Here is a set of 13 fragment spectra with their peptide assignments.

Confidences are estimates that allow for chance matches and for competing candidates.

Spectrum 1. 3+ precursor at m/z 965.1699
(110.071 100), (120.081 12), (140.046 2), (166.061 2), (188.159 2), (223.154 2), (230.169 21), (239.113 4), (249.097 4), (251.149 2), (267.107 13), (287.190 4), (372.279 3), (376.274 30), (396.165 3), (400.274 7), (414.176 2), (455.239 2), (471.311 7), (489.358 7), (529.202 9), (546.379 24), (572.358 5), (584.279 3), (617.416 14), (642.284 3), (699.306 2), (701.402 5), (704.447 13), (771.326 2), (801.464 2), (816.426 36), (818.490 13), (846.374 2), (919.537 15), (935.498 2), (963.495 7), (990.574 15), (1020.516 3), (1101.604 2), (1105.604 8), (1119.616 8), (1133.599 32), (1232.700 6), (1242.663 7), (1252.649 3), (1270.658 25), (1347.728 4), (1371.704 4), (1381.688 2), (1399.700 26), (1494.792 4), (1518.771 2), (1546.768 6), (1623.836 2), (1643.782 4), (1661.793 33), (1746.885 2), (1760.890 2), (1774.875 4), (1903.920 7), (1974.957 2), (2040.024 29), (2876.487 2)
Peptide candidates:
  (+229.16)-GLATEDFGLHEFDLEATNSAGLK(+229.16) (99%)
Specificity: one end was not made by the enzyme | Order not fixed by the main ion series: none
Fragment annotation:
110.071	imm. H
120.081	imm. F
223.154	LH-CO internal
230.169	intact tag
239.113	HE-CO internal
249.097	HE-H2O internal
251.149	LH internal
267.107	HE internal
287.190	b(1)+
372.279	a(2)+
376.274	y(1)+
396.165	HEF-H2O internal
400.274	b(2)+
414.176	HEF internal
455.239	FGLH internal
471.311	b(3)+
489.358	y(2)+
529.202	HEFD internal
546.379	y(3)+
572.358	b(4)+
617.416	y(4)+
701.402	b(5)+
704.447	y(5)+
801.464	y(6)-NH3+
816.426	b(6)+
818.490	y(6)+
919.537	y(7)+
935.498	a(7)+
963.495	b(7)+
990.574	y(8)+
1020.516	b(8)+
1101.604	y(9)-H2O+
1105.604	a(9)+
1119.616	y(9)+
1133.599	b(9)+
1232.700	y(10)+
1242.663	a(10)+
1252.649	b(10)-H2O+
1270.658	b(10)+
1347.728	y(11)+
1371.704	a(11)+
1381.688	b(11)-H2O+
1399.700	b(11)+
1494.792	y(12)+
1518.771	a(12)+
1546.768	b(12)+
1623.836	y(13)+
1643.782	b(13)-H2O+
1661.793	b(13)+
1746.885	a(14)+
1760.890	y(14)+
1774.875	b(14)+
1903.920	b(15)+
1974.957	b(16)+

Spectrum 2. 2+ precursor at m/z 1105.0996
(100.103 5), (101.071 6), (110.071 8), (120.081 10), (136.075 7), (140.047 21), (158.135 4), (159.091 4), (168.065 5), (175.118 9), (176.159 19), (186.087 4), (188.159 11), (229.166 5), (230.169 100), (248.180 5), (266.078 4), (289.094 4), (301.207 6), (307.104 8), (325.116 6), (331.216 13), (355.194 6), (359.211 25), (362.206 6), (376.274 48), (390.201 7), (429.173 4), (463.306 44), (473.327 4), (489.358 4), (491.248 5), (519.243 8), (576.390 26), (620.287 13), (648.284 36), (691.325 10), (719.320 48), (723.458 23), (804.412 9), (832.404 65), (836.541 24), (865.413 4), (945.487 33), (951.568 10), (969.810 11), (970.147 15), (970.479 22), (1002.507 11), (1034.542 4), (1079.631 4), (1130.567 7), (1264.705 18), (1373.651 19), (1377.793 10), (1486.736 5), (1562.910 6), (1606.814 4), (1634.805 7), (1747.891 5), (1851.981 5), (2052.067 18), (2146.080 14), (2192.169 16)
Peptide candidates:
  (+229.16)-Q(+0.98)C(+57.02)EALLGQQDLFLSK(+229.16) (99%)
Order not fixed by the main ion series: none
Fragment annotation:
101.071	imm. Q
120.081	imm. F
186.087	GQ internal
230.169	intact tag
331.216	a(1)+
359.211	b(1)+
376.274	y(1)+
429.173	GQQD internal
463.306	y(2)+
491.248	a(2)+
519.243	b(2)+
576.390	y(3)+
620.287	a(3)+
648.284	b(3)+
691.325	a(4)+
719.320	b(4)+
723.458	y(4)+
804.412	a(5)+
832.404	b(5)+
836.541	y(5)+
945.487	b(6)+
951.568	y(6)+
1002.507	b(7)+
1079.631	y(7)+
1130.567	b(8)+
1264.705	y(9)+
1373.651	b(10)+
1377.793	y(10)+
1486.736	b(11)+

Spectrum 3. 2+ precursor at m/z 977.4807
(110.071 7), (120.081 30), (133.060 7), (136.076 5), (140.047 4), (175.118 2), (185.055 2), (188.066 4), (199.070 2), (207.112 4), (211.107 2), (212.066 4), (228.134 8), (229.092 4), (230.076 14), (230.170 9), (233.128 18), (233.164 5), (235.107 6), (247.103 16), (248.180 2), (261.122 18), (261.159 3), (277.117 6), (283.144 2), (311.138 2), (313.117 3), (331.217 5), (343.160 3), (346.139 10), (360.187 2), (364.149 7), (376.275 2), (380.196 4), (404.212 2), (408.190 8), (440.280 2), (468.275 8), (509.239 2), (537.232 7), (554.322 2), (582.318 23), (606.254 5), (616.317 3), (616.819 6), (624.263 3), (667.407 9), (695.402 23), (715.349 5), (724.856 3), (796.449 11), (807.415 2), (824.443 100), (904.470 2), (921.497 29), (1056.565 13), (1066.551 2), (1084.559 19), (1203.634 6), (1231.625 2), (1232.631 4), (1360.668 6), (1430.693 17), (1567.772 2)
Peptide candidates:
  (+229.16)-THNLEPYFESFINN (99%)
Specificity: one end was not made by the enzyme | Order not fixed by the main ion series: S10-F11
Fragment annotation:
110.071	imm. H
120.081	imm. F
133.060	y(1)+
136.076	imm. Y
207.112	SF-CO internal
228.134	NL internal
229.092	y(2)-H2O+
230.076	y(2)-NH3+
230.170	intact tag
233.128	PY-CO internal
233.164	FI-CO internal
235.107	SF internal
247.103	y(2)+
261.122	PY internal
261.159	FI internal
277.117	FE internal
283.144	YF-CO internal
311.138	YF internal
331.217	b(1)+
343.160	y(3)-NH3+
346.139	FES-H2O internal
360.187	y(3)+
364.149	FES internal
408.190	PYF internal
440.280	a(2)+
468.275	b(2)+
537.232	EPYF internal
554.322	a(3)+
582.318	b(3)+
616.317	b(8)++
624.263	PYFES internal
667.407	a(4)+
695.402	b(4)+
715.349	b(10)-H2O++
796.449	a(5)+
807.415	b(5)-NH3+
824.443	b(5)+
904.470	b(6)-NH3+
921.497	b(6)+
1056.565	a(7)+
1066.551	b(7)-H2O+
1084.559	b(7)+
1203.634	a(8)+
1231.625	b(8)+
1360.668	b(9)+

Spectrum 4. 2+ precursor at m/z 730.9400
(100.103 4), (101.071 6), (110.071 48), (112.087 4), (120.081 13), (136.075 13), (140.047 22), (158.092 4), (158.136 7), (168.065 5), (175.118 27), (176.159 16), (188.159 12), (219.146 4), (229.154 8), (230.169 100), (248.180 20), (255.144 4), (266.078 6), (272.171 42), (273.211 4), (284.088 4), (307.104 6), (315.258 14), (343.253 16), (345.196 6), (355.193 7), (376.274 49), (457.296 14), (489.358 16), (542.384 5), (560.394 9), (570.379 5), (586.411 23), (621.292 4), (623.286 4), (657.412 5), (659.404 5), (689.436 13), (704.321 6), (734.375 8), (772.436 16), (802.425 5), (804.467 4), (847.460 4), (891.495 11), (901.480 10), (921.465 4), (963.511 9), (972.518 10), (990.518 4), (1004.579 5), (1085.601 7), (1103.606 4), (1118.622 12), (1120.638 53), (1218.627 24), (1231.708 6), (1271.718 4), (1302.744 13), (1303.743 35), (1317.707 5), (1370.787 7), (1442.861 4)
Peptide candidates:
  (+229.16)-INLSDEALK(+229.16) (99%)
Specificity: one end was not made by the enzyme | Order not fixed by the main ion series: none
Fragment annotation:
230.169	intact tag
315.258	a(1)+
343.253	b(1)+
376.274	y(1)+
457.296	b(2)+
489.358	y(2)+
542.384	a(3)+
560.394	y(3)+
570.379	b(3)+
657.412	b(4)+
689.436	y(4)+
772.436	b(5)+
804.467	y(5)+
891.495	y(6)+
901.480	b(6)+
972.518	b(7)+
1004.579	y(7)+
1085.601	b(8)+
1118.622	y(8)+

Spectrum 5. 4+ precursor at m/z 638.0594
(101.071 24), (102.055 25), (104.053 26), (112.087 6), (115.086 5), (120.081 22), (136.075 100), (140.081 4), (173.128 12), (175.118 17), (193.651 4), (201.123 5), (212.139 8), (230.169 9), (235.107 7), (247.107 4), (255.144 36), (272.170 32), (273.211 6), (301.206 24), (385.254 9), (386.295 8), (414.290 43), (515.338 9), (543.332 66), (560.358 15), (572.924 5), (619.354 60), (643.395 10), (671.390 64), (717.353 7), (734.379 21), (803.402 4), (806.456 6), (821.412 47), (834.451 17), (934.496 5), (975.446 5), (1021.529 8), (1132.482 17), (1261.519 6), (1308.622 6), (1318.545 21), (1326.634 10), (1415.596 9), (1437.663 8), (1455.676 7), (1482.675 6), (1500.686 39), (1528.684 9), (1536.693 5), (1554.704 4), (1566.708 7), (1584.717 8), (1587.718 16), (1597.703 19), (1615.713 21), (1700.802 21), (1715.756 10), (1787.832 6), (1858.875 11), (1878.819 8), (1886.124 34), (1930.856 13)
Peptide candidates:
  (+229.16)-AIEQYMEEGPISISDFSLPR and a potassium ion in place of a proton (+37.956 Da), position not fixed by the fragments (90%)
Fragment annotation:
101.071	imm. Q
102.055	imm. E
104.053	imm. M
112.087	imm. R-NH3
120.081	imm. F
136.075	imm. Y
173.128	IS-CO internal
175.118	y(1)+
201.123	IS internal
230.169	intact tag
235.107	FS internal
255.144	y(2)-NH3+
272.170	y(2)+
273.211	a(1)+
301.206	b(1)+
385.254	y(3)+
386.295	a(2)+
414.290	b(2)+
515.338	a(3)+
543.332	b(3)+
619.354	y(5)+
643.395	a(4)+
671.390	b(4)+
717.353	y(6)-NH3+
734.379	y(6)+
803.402	y(7)-H2O+
806.456	a(5)+
821.412	y(7)+
834.451	b(5)+
934.496	y(8)+
1021.529	y(9)+
1261.519	b(8)+
1318.545	b(9)+
1415.596	b(10)+
1437.663	y(13)-H2O+
1455.676	y(13)+
1500.686	a(11)+
1528.684	b(11)+
1566.708	y(14)-H2O+
1584.717	y(14)+
1587.718	a(12)+
1597.703	b(12)-H2O+
1615.713	b(12)+
1715.756	y(15)+
1878.819	y(16)+
1930.856	b(15)+

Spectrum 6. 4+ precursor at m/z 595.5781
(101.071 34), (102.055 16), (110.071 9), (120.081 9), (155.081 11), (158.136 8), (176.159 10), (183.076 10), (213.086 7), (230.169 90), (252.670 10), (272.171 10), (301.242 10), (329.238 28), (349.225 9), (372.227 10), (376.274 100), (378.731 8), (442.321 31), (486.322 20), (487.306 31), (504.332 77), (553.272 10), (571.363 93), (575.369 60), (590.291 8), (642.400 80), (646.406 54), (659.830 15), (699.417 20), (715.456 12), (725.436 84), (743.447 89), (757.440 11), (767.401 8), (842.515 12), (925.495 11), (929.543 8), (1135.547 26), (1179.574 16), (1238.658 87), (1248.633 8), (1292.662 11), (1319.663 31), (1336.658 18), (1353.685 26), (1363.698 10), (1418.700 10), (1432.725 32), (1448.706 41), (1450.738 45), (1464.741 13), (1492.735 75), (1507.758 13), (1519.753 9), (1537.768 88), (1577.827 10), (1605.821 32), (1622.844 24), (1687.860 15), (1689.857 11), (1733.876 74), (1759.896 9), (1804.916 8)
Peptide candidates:
  (+229.16)-VLEATVSPDLAELQAAQK(+229.16), carrying a potassium ion in place of a proton (+37.956 Da) at an undetermined site (90%)
Fragment annotation:
101.071	imm. Q
102.055	imm. E
230.169	intact tag
252.670	y(2)++
301.242	a(1)+
329.238	b(1)+
376.274	y(1)+
442.321	b(2)+
486.322	y(2)-H2O+
487.306	y(2)-NH3+
504.332	y(2)+
571.363	b(3)+
575.369	y(3)+
642.400	b(4)+
646.406	y(4)+
715.456	a(5)+
725.436	b(5)-H2O+
743.447	b(5)+
757.440	y(5)-NH3+
842.515	b(6)+
929.543	b(7)+
1179.574	b(9)+
1292.662	b(10)+
1336.658	y(10)-NH3+
1353.685	y(10)+
1363.698	b(11)+
1432.725	y(11)-H2O+
1450.738	y(11)+
1464.741	a(12)+
1492.735	b(12)+
1519.753	y(12)-H2O+
1537.768	y(12)+
1577.827	a(13)+
1605.821	b(13)+
1733.876	b(14)+
1804.916	b(15)+

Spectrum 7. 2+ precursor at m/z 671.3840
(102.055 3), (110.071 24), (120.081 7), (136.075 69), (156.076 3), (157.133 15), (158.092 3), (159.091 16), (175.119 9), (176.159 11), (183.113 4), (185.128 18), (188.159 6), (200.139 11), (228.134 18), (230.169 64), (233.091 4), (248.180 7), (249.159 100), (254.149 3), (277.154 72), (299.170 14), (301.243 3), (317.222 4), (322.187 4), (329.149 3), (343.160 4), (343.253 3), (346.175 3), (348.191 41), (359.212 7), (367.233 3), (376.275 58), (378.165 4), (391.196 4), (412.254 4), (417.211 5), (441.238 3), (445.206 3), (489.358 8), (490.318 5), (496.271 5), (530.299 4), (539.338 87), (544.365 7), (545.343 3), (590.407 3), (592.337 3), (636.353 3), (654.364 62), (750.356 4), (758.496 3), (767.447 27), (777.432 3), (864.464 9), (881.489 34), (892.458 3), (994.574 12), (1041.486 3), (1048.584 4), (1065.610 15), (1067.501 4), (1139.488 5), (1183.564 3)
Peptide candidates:
  YIALNLDYK(+229.16) (99%)
Order not fixed by the main ion series: Y1-I2
Fragment annotation:
136.075	imm. Y
157.133	IA-CO internal
185.128	IA internal
200.139	LN-CO internal
228.134	LN internal
230.169	intact tag
249.159	a(2)+
277.154	b(2)+
299.170	ALN internal
343.160	NLD internal
348.191	b(3)+
376.275	y(1)+
412.254	IALN internal
539.338	y(2)+
636.353	y(3)-H2O+
654.364	y(3)+
767.447	y(4)+
864.464	y(5)-NH3+
881.489	y(5)+
994.574	y(6)+
1048.584	y(7)-NH3+
1065.610	y(7)+

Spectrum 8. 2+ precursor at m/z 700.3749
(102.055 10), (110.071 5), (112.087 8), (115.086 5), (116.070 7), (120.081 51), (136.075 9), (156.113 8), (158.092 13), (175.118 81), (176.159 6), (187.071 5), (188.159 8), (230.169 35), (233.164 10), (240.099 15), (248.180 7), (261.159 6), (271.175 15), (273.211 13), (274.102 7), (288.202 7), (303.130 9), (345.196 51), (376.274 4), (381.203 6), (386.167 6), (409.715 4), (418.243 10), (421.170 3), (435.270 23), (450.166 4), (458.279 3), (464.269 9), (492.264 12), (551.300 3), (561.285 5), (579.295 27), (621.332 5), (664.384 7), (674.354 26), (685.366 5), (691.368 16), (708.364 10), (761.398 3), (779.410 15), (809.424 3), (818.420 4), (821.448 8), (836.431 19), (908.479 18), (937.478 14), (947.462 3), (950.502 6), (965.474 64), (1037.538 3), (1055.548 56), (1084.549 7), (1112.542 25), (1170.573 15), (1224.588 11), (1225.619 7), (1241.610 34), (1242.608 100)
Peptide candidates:
  (+229.16)-DFSISGEFLR (99%)
Specificity: one end was not made by the enzyme | Order not fixed by the main ion series: none
Fragment annotation:
102.055	imm. E
112.087	imm. R-NH3
120.081	imm. F
158.092	y(1)-NH3+
175.118	y(1)+
187.071	GE internal
230.169	intact tag
233.164	FL-CO internal
261.159	FL internal
271.175	y(2)-NH3+
274.102	SGE internal
288.202	y(2)+
345.196	b(1)+
418.243	y(3)-NH3+
421.170	SGEF internal
435.270	y(3)+
464.269	a(2)+
492.264	b(2)+
551.300	a(3)+
561.285	b(3)-H2O+
579.295	b(3)+
621.332	y(5)+
691.368	prec-H2O++
708.364	y(6)+
761.398	b(5)-H2O+
779.410	b(5)+
818.420	b(6)-H2O+
821.448	y(7)+
836.431	b(6)+
908.479	y(8)+
937.478	a(7)+
947.462	b(7)-H2O+
965.474	b(7)+
1037.538	y(9)-H2O+
1055.548	y(9)+
1084.549	a(8)+
1112.542	b(8)+
1225.619	b(9)+

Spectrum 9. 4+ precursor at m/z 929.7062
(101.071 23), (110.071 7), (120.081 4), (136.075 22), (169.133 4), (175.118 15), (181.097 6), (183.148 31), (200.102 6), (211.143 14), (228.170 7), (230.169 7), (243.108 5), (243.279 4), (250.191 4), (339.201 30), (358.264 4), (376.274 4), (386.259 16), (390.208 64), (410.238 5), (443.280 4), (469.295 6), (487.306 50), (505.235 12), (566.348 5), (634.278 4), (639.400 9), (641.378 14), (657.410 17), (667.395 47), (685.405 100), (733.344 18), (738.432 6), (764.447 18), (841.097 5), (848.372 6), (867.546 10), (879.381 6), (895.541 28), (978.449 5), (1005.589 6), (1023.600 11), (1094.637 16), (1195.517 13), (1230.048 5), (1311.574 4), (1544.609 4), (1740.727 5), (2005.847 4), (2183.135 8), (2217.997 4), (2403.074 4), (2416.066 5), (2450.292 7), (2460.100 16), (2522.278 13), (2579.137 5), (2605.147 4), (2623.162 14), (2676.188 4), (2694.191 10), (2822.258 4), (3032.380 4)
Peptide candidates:
  (+229.16)-GVTPTPIQAYGGQVITYPVPVDAFEDVEDGGTR plus a calcium ion in place of two protons (+37.947 Da), site not determined (90%)
Fragment annotation:
101.071	imm. Q
120.081	imm. F
136.075	imm. Y
175.118	y(1)+
183.148	PI-CO internal
200.102	QA internal
211.143	PI internal
230.169	intact tag
243.108	GGQ internal
339.201	PIQ internal
358.264	a(2)+
386.259	b(2)+
390.208	y(4)+
410.238	PIQA internal
469.295	b(3)-H2O+
487.306	b(3)+
505.235	y(5)+
566.348	b(4)-H2O+
634.278	y(6)+
657.410	a(5)+
667.395	b(5)-H2O+
685.405	b(5)+
733.344	y(7)+
764.447	b(6)-H2O+
848.372	y(8)+
867.546	a(7)+
895.541	b(7)+
1005.589	b(8)-H2O+
1023.600	b(8)+
1094.637	b(9)+
1195.517	y(11)+
1230.048	y(23)++
1311.574	y(24)++
1544.609	y(14)+
1740.727	y(16)+
2605.147	y(24)-NH3+
2676.188	y(25)-NH3+

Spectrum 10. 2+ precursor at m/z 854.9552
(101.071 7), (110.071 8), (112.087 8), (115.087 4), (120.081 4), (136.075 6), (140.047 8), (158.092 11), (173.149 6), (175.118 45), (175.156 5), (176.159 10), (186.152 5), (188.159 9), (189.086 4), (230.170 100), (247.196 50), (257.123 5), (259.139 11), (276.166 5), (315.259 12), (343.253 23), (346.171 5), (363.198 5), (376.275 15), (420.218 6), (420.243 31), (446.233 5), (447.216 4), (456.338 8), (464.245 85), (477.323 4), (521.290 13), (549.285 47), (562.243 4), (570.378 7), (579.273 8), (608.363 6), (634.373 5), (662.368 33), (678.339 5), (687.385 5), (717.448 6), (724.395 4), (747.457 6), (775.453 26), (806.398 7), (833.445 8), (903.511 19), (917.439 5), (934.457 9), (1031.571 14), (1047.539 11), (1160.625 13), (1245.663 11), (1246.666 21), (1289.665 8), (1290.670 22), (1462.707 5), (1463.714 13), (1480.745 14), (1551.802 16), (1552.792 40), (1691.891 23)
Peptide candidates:
  (+229.16)-W(+3.99)ELLQQVDTSTR (90%)
Order not fixed by the main ion series: none
Fragment annotation:
101.071	imm. Q
112.087	imm. R-NH3
158.092	y(1)-NH3+
175.118	y(1)+
189.086	TS internal
230.170	intact tag
257.123	QQ internal
259.139	y(2)-NH3+
276.166	y(2)+
346.171	y(3)-NH3+
363.198	y(3)+
420.243	b(1)+
446.233	y(4)-H2O+
447.216	y(4)-NH3+
464.245	y(4)+
521.290	a(2)+
549.285	b(2)+
562.243	y(5)-NH3+
579.273	y(5)+
634.373	a(3)+
662.368	b(3)+
678.339	y(6)+
747.457	a(4)+
775.453	b(4)+
806.398	y(7)+
903.511	b(5)+
934.457	y(8)+
1031.571	b(6)+
1047.539	y(9)+
1160.625	y(10)+
1245.663	b(8)+
1289.665	y(11)+

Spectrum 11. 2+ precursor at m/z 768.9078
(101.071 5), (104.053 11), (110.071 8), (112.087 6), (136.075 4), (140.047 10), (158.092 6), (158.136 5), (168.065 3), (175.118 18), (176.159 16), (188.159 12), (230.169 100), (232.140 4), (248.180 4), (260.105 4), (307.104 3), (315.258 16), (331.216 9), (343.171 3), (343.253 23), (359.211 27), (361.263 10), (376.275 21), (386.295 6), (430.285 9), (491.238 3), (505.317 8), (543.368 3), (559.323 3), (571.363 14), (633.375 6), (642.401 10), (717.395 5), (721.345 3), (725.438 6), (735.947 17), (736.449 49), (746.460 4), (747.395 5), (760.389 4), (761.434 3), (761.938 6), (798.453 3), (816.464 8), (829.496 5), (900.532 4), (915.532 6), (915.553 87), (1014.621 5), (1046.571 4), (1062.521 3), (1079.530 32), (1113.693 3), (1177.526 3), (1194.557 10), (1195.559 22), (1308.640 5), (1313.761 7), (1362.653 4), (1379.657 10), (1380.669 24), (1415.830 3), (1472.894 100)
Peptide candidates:
  (+229.16)-LN(+0.98)GTTVVMMQGR (99%)
Order not fixed by the main ion series: G3-T5, M9-Q10
Fragment annotation:
101.071	imm. Q
104.053	imm. M
112.087	imm. R-NH3
158.092	y(1)-NH3+
175.118	y(1)+
230.169	intact tag
232.140	y(2)+
315.258	a(1)+
343.171	y(3)-NH3+
343.253	b(1)+
430.285	a(2)+
491.238	y(4)+
717.395	b(5)+
721.345	y(6)+
760.389	prec-NH3++
798.453	b(6)-H2O+
816.464	b(6)+
915.532	b(7)+
1046.571	b(8)+
1079.530	y(10)+
1177.526	y(11)-NH3+
1194.557	y(11)+

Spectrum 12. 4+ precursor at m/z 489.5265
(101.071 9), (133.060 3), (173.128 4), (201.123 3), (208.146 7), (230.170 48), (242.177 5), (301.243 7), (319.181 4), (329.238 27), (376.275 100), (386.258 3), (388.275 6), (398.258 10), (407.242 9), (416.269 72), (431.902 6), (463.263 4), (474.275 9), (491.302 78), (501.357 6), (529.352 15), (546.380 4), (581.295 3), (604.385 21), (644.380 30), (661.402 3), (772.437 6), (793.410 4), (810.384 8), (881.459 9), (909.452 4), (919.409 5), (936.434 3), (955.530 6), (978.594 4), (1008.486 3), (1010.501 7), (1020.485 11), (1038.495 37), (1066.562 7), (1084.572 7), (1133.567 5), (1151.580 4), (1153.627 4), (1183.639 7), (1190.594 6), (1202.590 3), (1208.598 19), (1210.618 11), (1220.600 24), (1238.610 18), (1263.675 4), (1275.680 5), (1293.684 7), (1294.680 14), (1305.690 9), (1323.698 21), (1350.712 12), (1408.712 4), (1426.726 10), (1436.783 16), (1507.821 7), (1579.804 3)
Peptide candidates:
  (+229.16)-VSIDQVELSIIDK(+229.16) + a potassium ion in place of a proton (+37.956 Da) (site open) (90%)
Fragment annotation:
101.071	imm. Q
173.128	SI-CO internal
201.123	SI internal
230.170	intact tag
301.243	a(1)+
329.238	b(1)+
376.275	y(1)+
388.275	a(2)+
398.258	b(2)-H2O+
416.269	b(2)+
474.275	y(2)-NH3+
491.302	y(2)+
501.357	a(3)+
529.352	b(3)+
604.385	y(3)+
644.380	b(4)+
772.437	b(5)+
1010.501	a(7)+
1020.485	b(7)-H2O+
1038.495	b(7)+
1066.562	y(7)-H2O+
1084.572	y(7)+
1133.567	b(8)-H2O+
1151.580	b(8)+
1183.639	y(8)+
1210.618	a(9)+
1220.600	b(9)-H2O+
1238.610	b(9)+
1293.684	y(9)-H2O+
1294.680	y(9)-NH3+
1408.712	y(10)-H2O+
1426.726	y(10)+
1579.804	b(12)+

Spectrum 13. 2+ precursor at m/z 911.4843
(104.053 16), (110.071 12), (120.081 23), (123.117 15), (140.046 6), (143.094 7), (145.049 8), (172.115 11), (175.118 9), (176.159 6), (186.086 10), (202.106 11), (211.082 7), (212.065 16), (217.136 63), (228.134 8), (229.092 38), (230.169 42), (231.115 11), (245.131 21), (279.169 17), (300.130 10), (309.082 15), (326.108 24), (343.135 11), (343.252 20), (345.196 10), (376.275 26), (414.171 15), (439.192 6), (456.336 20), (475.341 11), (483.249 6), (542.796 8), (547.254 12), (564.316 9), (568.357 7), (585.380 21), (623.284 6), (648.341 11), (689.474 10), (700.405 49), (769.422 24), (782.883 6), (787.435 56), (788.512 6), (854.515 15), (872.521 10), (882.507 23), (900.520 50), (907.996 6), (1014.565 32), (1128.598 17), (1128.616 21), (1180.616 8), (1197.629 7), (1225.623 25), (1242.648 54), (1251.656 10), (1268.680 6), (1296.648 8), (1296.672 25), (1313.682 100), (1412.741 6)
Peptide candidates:
  (+229.16)-LIEDSINNNAVMIF (99%)
Specificity: one end was not made by the enzyme | Order not fixed by the main ion series: I13-F14
Fragment annotation:
104.053	imm. M
120.081	imm. F
186.086	NA internal
217.136	MI-CO internal
228.134	IN internal
229.092	NN internal
230.169	intact tag
231.115	VM internal
245.131	MI internal
279.169	y(2)+
300.130	NNA internal
343.135	NNN internal
343.252	b(1)+
414.171	NNNA internal
456.336	b(2)+
585.380	b(3)+
700.405	b(4)+
769.422	b(5)-H2O+
787.435	b(5)+
872.521	a(6)+
882.507	b(6)-H2O+
900.520	b(6)+
1014.565	b(7)+
1128.598	b(8)+
1225.623	b(9)-NH3+
1242.648	b(9)+
1296.648	b(10)-NH3+
1313.682	b(10)+
1412.741	b(11)+

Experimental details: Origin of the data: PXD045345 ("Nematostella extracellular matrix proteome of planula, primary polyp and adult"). Organism: Nematostella vectensis. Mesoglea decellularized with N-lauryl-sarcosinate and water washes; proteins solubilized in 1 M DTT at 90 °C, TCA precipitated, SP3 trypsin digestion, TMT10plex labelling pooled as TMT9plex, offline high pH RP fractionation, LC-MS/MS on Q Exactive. Digestion of the proteins employed trypsin. Data acquired on Q Exactive.